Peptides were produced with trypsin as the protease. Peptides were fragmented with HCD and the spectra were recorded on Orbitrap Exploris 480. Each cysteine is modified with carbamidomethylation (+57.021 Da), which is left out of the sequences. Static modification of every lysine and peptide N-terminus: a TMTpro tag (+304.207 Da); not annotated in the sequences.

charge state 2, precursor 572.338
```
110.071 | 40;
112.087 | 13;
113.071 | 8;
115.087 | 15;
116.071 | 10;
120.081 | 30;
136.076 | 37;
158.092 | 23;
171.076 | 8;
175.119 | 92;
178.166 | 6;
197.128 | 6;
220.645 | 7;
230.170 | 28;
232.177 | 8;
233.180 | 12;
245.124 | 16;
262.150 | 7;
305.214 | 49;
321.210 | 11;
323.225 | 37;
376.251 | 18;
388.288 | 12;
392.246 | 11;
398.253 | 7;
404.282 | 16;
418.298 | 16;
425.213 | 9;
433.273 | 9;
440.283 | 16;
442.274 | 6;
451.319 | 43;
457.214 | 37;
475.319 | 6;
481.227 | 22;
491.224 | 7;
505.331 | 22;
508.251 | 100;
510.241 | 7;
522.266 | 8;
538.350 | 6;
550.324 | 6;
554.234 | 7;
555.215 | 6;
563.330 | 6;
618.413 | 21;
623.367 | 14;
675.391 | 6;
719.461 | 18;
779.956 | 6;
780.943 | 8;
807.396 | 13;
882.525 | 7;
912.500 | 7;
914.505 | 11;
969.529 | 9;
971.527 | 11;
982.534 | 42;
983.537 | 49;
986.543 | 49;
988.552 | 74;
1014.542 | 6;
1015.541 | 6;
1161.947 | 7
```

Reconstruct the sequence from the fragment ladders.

Precursor neutral mass is 1142.661 Da (m/z 572.338, charge state 2+).

The y-ion series, read from the C-terminus, with a start of 19.018 (water plus a proton):
y1 175.119: +156.101 = R
y2 262.150: +87.031 = S
y3 425.213: +163.063 = Y
From the final y ion to the whole peptide (MH+): 718.46 = a gap (residues unknown)

The b-ion series, read from the N-terminus, with a start of 1.007 (one proton):
b1 392.246: +391.239 = S with the terminal +304.21
b2 505.331: +113.085 = L/I
b3 618.413: +113.082 = L/I
b4 719.461: +101.048 = T
b5 882.525: +163.064 = Y
MH+ - H2O - last b ion: 243.13 = tentatively R + S, order unknown

The assignment is SILTYSR, and calculation gives its mass as 1142.662 Da. Caveat: nothing in these steps tells L from I.

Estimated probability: 98%
Explained peaks:
| m/z | ion |
|---|---|
| 508.251 | y4-H2O |
| 175.119 | y1 |
| 305.214 | intact tag |
| 136.076 | immonium Y |
| 158.092 | y1-NH3 |
| 505.331 | b2 |
| 618.413 | b3 |
| 719.461 | b4 |
| 245.124 | y2-NH3 |
| 112.087 | immonium R-NH3 |
| 392.246 | b1 |
| 425.213 | y3 |
| 882.525 | b5 |
| 262.150 | y2 |
| 563.330 | parent-H2O++ |